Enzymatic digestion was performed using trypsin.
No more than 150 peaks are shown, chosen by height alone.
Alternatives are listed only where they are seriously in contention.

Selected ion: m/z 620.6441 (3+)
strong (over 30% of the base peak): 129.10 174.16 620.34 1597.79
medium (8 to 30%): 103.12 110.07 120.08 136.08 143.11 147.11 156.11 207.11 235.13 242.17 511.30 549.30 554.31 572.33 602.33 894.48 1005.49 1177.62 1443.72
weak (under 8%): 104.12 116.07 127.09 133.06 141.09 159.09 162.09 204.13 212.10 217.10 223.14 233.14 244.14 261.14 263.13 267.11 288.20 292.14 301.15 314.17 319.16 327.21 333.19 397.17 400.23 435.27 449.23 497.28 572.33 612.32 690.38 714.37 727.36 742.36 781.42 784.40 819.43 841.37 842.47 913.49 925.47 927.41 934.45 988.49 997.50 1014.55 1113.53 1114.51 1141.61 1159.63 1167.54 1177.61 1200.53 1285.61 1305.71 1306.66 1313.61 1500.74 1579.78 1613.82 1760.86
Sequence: VYPGHEYTAGNVHFIR
How sure: 99%
Calculated mass: 1858.9115 Da
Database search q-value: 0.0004
Precursor neutral mass: 1858.910 Da
Order not shown by the fragments: T8-A9, G10-V12, I15-R16
Fragment matches:
- 110.07: immonium H
- 120.08: immonium F
- 136.08: immonium Y
- 288.20: y2
- 292.14: int(PGH)
- 435.27: y3
- 572.33: y4
- 742.36: y13-17^2
- 842.47: y7
- 1014.55: y9
- 1177.61: y10
- 1306.66: y11
- 1443.72: y12
- 1500.74: y13
- 1579.78: y14-18
- 1597.79: y14
- 1760.86: y15